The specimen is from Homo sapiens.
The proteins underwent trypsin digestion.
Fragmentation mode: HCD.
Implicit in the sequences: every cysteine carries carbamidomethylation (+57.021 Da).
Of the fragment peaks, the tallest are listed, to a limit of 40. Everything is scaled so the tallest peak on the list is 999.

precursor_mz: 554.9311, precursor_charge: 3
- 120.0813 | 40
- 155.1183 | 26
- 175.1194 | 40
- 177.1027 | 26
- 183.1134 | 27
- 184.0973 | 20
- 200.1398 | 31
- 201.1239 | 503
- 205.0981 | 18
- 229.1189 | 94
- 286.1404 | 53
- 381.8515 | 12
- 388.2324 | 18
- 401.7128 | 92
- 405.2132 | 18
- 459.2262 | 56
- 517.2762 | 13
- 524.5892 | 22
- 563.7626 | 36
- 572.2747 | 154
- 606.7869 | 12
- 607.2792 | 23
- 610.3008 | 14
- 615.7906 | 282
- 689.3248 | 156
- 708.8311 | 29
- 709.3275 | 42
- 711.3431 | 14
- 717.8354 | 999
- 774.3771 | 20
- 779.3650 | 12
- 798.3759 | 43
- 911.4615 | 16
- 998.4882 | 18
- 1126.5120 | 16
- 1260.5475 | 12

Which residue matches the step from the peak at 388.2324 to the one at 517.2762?
The separation is 129.0438, consistent with glutamate (E) at residue mass 129.0426.

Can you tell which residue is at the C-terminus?
Arginine (R).

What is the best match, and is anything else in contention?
{"N(+0.98)LGFSPEDREENVR": "99%"}

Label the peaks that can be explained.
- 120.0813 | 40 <imm(F)>
- 155.1183 | 26 <unknown>
- 175.1194 | 40 <y1>
- 177.1027 | 26 <int GF-CO>
- 183.1134 | 27 <unknown>
- 184.0973 | 20 <unknown>
- 200.1398 | 31 <unknown>
- 201.1239 | 503 <a2>
- 205.0981 | 18 <int GF>
- 229.1189 | 94 <b2>
- 286.1404 | 53 <b3>
- 381.8515 | 12 <unknown>
- 388.2324 | 18 <y3>
- 401.7128 | 92 <y6++>
- 405.2132 | 18 <int LGFS>
- 459.2262 | 56 <y7++>
- 517.2762 | 13 <y4>
- 524.5892 | 22 <unknown>
- 563.7626 | 36 <y9-NH3++>
- 572.2747 | 154 <y9++>
- 606.7869 | 12 <y10-H2O++>
- 607.2792 | 23 <y10-NH3++>
- 610.3008 | 14 <unknown>
- 615.7906 | 282 <y10++>
- 689.3248 | 156 <y11++>
- 708.8311 | 29 <y12-H2O++>
- 709.3275 | 42 <y12-NH3++>
- 711.3431 | 14 <unknown>
- 717.8354 | 999 <y12++>
- 774.3771 | 20 <y13++>
- 779.3650 | 12 <unknown>
- 798.3759 | 43 <unknown>
- 911.4615 | 16 <unknown>
- 998.4882 | 18 <unknown>
- 1126.5120 | 16 <y9-NH3>
- 1260.5475 | 12 <unknown>

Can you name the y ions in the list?
y1, y3, y4, y6, y7, y9, y10, y11, y12 and y13.

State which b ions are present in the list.
b2 and b3.

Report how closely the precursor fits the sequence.
That is an error of +4.2 ppm, since the calculated m/z is 554.9288.